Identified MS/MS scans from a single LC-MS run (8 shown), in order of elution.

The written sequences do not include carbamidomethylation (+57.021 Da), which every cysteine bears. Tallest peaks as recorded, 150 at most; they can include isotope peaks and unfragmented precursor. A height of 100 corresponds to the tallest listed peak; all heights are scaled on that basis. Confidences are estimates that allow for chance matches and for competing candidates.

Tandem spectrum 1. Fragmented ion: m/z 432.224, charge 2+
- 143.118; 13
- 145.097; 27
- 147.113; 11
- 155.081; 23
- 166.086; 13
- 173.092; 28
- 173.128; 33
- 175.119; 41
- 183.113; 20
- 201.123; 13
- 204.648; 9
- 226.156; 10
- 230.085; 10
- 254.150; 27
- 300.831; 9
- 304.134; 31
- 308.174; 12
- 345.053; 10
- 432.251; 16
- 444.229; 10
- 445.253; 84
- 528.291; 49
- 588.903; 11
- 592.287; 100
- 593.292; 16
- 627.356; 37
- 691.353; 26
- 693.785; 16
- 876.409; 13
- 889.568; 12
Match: ATVM[+15.9949]GNVR, high, 99%
Formula: C34H62N12O12S; Explained intensity: 76%; Cleavages seen: 4 of 7; Measured neutral mass: 862.433 Da; Order not shown by the fragments: A1-T2, G5-V7
Explained peaks: 175.12 -> y1, 445.25 -> y4, 592.29 -> y5, 691.35 -> y6, 173.09 -> b2, 528.29 -> y5-CH4SO, 627.36 -> y6-CH4SO, 155.08 -> b2-H2O, 254.15 -> b3-H2O, 145.10 -> a2, 173.13 -> internal TV-CO, 183.11 -> internal TV-H2O, 201.12 -> internal TV, 304.13 -> internal VM[+15.9949]G, 593.29 -> y5 isotope

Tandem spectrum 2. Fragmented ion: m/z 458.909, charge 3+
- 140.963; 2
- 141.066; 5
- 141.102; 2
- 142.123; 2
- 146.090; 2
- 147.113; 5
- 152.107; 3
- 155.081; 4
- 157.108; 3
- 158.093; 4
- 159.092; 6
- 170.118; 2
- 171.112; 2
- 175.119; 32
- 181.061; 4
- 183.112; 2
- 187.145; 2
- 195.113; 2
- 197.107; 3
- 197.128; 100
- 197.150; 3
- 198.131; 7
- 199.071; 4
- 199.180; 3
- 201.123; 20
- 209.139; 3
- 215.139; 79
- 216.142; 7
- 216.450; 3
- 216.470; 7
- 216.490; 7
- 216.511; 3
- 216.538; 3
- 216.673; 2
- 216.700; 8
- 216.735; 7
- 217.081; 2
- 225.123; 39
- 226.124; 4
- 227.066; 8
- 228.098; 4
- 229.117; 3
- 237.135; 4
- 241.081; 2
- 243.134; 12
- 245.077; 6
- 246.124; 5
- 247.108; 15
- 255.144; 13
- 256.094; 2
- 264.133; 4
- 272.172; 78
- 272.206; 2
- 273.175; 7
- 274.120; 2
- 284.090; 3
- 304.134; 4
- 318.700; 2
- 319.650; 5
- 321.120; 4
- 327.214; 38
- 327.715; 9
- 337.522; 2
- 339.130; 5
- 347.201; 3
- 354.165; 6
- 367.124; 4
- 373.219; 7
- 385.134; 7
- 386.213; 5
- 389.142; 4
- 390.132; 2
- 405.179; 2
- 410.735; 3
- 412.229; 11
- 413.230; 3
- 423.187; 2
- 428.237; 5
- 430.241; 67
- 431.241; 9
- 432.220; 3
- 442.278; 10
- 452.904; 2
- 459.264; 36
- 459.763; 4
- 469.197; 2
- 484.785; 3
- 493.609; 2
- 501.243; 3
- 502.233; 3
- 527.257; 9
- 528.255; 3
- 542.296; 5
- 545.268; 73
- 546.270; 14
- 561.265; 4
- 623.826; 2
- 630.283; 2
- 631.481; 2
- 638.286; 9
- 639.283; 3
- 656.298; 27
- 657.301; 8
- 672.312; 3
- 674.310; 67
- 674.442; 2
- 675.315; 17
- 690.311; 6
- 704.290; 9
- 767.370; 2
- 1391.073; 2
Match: QYDISDPKRPR, high, 99%
Formula: C59H95N19O19; Explained intensity: 20%; Cleavages seen: 6 of 10; Measured neutral mass: 1373.705 Da; Order not shown by the fragments: I4-D6, P7-R9
Explained peaks: 175.12 -> y1, 272.17 -> y2, 327.21 -> y5++, 484.79 -> y8++, 542.30 -> y9++, 623.83 -> y10++, 157.11 -> y1-H2O, 158.09 -> y1-NH3, 255.14 -> y2-NH3, 318.70 -> y5-NH3++, 274.12 -> b2-H2O, 389.14 -> b3-H2O, 390.13 -> b3-NH3, 502.23 -> b4-H2O, 704.29 -> b6-H2O, 264.13 -> a2, 452.90 -> precursor-H2O+++, 273.18 -> y2 isotope, 327.72 -> y5++ isotope
Probable second peptide in the scan: ELEDGTPR/2 at m/z 458.72, with 243.13 -> b2, 373.22 -> y3, 430.24 -> y4, 545.27 -> y5, 674.31 -> y6

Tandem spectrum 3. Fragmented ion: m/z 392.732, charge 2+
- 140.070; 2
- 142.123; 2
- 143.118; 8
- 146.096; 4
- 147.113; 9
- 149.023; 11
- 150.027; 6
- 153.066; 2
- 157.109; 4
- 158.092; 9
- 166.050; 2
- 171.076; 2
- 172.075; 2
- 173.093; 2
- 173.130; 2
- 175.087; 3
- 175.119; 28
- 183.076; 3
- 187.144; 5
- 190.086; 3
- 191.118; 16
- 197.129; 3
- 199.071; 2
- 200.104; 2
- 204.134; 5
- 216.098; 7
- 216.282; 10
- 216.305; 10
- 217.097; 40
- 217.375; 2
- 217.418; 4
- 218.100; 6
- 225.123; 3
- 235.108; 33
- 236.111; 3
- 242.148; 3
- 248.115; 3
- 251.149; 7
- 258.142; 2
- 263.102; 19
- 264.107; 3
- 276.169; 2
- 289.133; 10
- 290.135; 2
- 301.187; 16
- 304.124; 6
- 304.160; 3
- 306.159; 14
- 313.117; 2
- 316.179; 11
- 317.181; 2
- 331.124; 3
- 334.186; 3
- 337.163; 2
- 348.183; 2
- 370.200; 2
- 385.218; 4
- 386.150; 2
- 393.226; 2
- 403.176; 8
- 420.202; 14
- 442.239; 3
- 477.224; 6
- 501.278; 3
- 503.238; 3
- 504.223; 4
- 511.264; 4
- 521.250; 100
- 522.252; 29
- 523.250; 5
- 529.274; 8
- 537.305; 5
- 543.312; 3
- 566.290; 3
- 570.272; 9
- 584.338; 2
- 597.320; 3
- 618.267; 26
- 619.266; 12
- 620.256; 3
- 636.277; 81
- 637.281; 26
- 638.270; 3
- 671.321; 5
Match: LQLEPGK, fairly high, 85%
Formula: C35H61N9O11; Explained intensity: 5%; Cleavages seen: 4 of 6; Measured neutral mass: 783.449 Da; Order not shown by the fragments: L1-Q2, L3-E4
Explained peaks: 147.11 -> y1, 204.13 -> y2, 301.19 -> y3, 543.31 -> y5, 242.15 -> b2, 225.12 -> b2-NH3
Probable second peptide in the scan: RLDGSLDFKK/3 at m/z 393.56, with 385.22 -> b3, 442.24 -> b4, 529.27 -> b5, 537.31 -> y4

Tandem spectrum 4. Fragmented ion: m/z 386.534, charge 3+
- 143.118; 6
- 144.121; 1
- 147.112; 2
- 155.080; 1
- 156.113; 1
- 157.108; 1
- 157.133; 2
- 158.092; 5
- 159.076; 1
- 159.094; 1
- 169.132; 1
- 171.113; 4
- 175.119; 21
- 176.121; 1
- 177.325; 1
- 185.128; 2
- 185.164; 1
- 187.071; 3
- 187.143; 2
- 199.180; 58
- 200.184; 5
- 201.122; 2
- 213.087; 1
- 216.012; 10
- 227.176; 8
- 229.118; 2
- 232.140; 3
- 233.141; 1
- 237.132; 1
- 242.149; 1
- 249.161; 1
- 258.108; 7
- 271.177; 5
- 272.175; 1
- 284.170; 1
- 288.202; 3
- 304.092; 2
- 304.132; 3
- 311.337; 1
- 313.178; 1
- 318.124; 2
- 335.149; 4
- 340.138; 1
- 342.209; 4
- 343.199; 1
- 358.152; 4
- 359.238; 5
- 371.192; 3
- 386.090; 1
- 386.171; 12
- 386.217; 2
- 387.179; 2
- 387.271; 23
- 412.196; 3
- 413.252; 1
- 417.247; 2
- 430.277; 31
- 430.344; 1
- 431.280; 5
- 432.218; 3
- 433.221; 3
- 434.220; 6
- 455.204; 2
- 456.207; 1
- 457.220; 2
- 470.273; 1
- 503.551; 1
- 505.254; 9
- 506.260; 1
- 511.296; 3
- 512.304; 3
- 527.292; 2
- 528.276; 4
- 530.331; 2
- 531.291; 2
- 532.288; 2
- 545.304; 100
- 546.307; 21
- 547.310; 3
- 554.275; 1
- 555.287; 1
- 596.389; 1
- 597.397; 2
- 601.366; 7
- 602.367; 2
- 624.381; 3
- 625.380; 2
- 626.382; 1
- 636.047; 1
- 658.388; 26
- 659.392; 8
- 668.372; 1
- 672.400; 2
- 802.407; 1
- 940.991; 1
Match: GYHVPVAVCR, fairly high, 90%
Formula: C51H80N16O13S; Explained intensity: 12%; Cleavages seen: 7 of 9; Measured neutral mass: 1156.580 Da; Order not shown by the fragments: G1-H3
Explained peaks: 175.12 -> y1, 335.15 -> y2, 434.22 -> y3, 505.25 -> y4, 358.15 -> b3, 457.22 -> b4, 229.12 -> b4++, 554.28 -> b5, 157.11 -> y1-H2O, 158.09 -> y1-NH3, 318.12 -> y2-NH3, 340.14 -> b3-H2O, 159.09 -> y1-NH3 isotope, 176.12 -> y1 isotope, 506.26 -> y4 isotope
Probable second peptide in the scan: SRLPGIVAEGR/3 at m/z 385.56, with 232.14 -> y2, 432.22 -> y4, 511.30 -> b5, 531.29 -> y5, 624.38 -> b6

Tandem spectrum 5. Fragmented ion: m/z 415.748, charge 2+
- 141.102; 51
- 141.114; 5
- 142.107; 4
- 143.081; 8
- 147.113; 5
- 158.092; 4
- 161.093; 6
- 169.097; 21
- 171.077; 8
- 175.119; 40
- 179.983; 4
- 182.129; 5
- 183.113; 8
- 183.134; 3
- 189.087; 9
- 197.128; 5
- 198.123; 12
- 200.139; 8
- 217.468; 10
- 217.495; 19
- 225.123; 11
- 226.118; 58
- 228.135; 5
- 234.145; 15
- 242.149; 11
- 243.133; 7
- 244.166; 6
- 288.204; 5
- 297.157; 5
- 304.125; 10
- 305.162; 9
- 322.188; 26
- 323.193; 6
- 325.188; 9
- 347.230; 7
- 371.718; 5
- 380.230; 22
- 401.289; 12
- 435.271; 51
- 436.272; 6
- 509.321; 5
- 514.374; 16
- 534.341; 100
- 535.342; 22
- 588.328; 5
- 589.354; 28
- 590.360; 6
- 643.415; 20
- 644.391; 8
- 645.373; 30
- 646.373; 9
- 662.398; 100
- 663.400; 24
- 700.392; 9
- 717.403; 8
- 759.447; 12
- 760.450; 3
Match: APQVLFR, high, 99%
Formula: C39H63N11O9; Explained intensity: 69%; Cleavages seen: 6 of 6; Measured neutral mass: 829.481 Da; Order not shown by the fragments: none
Explained peaks: 175.12 -> y1, 322.19 -> y2, 435.27 -> y3, 534.34 -> y4, 662.40 -> y5, 759.45 -> y6, 380.23 -> y6++, 169.10 -> b2, 297.16 -> b3, 158.09 -> y1-NH3, 305.16 -> y2-NH3, 645.37 -> y5-NH3, 371.72 -> y6-NH3++, 141.10 -> a2, 198.12 -> internal PQ-CO, 200.14 -> internal QV-CO, 226.12 -> internal PQ, 228.14 -> internal QV, 325.19 -> internal PQV, 142.11 -> a2 isotope, 323.19 -> y2 isotope, 436.27 -> y3 isotope, 535.34 -> y4 isotope, 646.37 -> y5-NH3 isotope, 663.40 -> y5 isotope, 760.45 -> y6 isotope

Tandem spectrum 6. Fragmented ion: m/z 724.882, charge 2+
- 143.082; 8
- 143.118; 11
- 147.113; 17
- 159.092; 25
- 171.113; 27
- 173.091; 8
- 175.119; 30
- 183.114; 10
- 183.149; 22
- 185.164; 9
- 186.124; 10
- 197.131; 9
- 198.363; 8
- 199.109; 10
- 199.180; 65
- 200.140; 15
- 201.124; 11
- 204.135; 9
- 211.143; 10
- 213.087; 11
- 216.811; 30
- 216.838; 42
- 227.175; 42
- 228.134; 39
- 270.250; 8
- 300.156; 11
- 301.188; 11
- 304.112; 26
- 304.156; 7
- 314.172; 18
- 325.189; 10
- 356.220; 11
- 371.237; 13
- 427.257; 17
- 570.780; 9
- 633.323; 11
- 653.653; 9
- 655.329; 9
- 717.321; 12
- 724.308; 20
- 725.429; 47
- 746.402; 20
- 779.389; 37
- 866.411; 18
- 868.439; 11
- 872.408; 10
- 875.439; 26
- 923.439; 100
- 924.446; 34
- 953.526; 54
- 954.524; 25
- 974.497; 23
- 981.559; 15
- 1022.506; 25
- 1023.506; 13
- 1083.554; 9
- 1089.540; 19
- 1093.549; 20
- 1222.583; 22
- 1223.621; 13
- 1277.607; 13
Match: LLEAVGSPACYLR, high, 99%
Formula: C64H105N17O19S; Explained intensity: 41%; Cleavages seen: 7 of 12; Measured neutral mass: 1447.749 Da; Order not shown by the fragments: P8-L12
Explained peaks: 175.12 -> y1, 779.39 -> y6, 866.41 -> y7, 923.44 -> y8, 1022.51 -> y9, 1093.55 -> y10, 1222.58 -> y11, 227.18 -> b2, 356.22 -> b3, 427.26 -> b4, 199.18 -> a2, 228.13 -> internal AVG, 300.16 -> internal EAV, 314.17 -> internal LEA, 924.45 -> y8 isotope, 1023.51 -> y9 isotope

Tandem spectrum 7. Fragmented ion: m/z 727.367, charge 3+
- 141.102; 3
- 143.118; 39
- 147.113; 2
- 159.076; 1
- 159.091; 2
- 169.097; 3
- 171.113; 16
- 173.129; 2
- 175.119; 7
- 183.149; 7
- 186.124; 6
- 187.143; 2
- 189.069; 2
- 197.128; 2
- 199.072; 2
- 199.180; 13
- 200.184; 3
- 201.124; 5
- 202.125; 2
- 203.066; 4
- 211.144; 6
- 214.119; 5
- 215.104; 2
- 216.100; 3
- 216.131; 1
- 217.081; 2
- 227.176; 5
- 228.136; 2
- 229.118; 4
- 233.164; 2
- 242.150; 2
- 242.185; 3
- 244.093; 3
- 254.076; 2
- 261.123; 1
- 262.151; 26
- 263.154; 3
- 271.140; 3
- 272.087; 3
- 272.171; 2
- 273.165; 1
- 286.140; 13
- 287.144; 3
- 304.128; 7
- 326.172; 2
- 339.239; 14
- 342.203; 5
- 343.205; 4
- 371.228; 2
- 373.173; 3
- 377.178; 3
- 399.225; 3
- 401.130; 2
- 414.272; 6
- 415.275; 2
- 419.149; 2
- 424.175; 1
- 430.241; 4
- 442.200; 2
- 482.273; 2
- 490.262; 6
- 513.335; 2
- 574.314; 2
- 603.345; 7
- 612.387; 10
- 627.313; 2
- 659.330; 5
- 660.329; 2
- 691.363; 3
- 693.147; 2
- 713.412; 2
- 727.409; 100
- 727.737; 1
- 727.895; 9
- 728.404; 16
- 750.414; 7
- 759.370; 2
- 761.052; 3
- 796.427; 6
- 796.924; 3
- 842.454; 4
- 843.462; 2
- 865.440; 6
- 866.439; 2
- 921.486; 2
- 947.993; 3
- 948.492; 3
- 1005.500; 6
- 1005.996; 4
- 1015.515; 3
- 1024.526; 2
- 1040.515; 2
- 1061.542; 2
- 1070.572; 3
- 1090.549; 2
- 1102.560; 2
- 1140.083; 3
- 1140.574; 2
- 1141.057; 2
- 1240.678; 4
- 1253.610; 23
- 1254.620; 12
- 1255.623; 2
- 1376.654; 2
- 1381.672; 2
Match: AVDSSEPLKPYQDFIIDSR, high, 99%
Formula: C97H150N24O33; Explained intensity: 52%; Cleavages seen: 14 of 18; Measured neutral mass: 2179.079 Da; Order not shown by the fragments: A1-V2, S5-E6, P7-L8, Y11-Q12
Explained peaks: 175.12 -> y1, 262.15 -> y2, 377.18 -> y3, 490.26 -> y4, 603.35 -> y5, 750.41 -> y6, 865.44 -> y7, 1253.61 -> y10, 627.31 -> y10++, 691.36 -> y11++, 796.43 -> y13++, 947.99 -> y16++, 1005.50 -> y17++, 171.11 -> b2, 286.14 -> b3, 373.17 -> b4, 1024.53 -> b10, 442.20 -> b5-H2O, 143.12 -> a2, 1090.55 -> precursor++, 183.15 -> internal PL-CO, 199.07 -> internal SE-H2O, 199.18 -> internal II-CO, 201.12 -> internal ID-CO, 203.07 -> internal DS, 211.14 -> internal PL, 215.10 -> internal VD, 216.10 -> internal QD-CO, 217.08 -> internal SE, 227.18 -> internal II, 229.12 -> internal ID, 242.19 -> internal LK, 244.09 -> internal QD, 261.12 -> internal PY, 339.24 -> internal PLK, 342.20 -> internal IID, 200.18 -> internal II-CO isotope, 263.15 -> y2 isotope, 287.14 -> b3 isotope, 796.92 -> y13++ isotope, 866.44 -> y7 isotope, 948.49 -> y16++ isotope, 1006.00 -> y17++ isotope, 1254.62 -> y10 isotope, 1255.62 -> y10 2nd isotope
Probable second peptide in the scan: NVGLDIEAEVPAVK/2 at m/z 727.40, with 147.11 -> y1, 214.12 -> b2, 271.14 -> b3, 414.27 -> y4, 1070.57 -> y10, 1240.68 -> y12

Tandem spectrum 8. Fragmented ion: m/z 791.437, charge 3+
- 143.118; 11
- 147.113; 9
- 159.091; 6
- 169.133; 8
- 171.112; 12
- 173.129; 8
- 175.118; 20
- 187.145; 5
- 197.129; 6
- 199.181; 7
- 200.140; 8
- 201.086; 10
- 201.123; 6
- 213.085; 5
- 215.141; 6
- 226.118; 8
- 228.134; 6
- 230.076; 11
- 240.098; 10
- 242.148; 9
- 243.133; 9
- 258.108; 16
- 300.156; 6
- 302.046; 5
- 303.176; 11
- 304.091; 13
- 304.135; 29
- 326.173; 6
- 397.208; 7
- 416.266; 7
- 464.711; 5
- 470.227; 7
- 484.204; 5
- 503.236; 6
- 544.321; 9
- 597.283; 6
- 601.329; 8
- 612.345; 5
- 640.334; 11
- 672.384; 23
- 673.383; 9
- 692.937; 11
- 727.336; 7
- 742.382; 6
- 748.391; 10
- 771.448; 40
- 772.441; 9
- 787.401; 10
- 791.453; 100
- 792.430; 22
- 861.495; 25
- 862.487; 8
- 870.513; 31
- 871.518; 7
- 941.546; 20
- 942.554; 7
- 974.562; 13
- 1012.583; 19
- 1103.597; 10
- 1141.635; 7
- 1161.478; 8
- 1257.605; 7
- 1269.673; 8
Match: KGAGSSIFILEQEAAVVQQIQR, high, 99%
Formula: C104H174N30O33; Explained intensity: 53%; Cleavages seen: 15 of 21; Measured neutral mass: 2371.289 Da; Order not shown by the fragments: K1-I7
Explained peaks: 175.12 -> y1, 303.18 -> y2, 416.27 -> y3, 544.32 -> y4, 672.38 -> y5, 771.45 -> y6, 870.51 -> y7, 941.55 -> y8, 1012.58 -> y9, 1141.64 -> y10, 1269.67 -> y11, 601.33 -> b7, 748.39 -> b8, 861.50 -> b9, 974.56 -> b10, 1103.60 -> b11, 470.23 -> b6-H2O, 143.12 -> internal AV-CO, 171.11 -> internal AV, 173.13 -> internal SI-CO, 200.14 -> internal VQ-CO, 201.09 -> internal EA, 201.12 -> internal SI, 215.14 -> internal LE-CO, 228.13 -> internal VQ, 240.10 -> internal EQ-H2O, 242.15 -> internal QI, 243.13 -> internal LE, 258.11 -> internal EQ, 673.38 -> y5 isotope, 871.52 -> y7 isotope, 942.55 -> y8 isotope

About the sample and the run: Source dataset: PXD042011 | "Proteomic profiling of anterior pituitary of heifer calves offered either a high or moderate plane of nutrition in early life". Biological source: Bos taurus. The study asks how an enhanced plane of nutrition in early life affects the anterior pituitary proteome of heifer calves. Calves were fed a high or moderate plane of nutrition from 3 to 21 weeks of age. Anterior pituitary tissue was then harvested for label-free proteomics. Sample details: material: anterior pituitary; time: 21 weeks of age. Protease for the digest: trypsin. These are HCD spectra acquired on Q Exactive HF.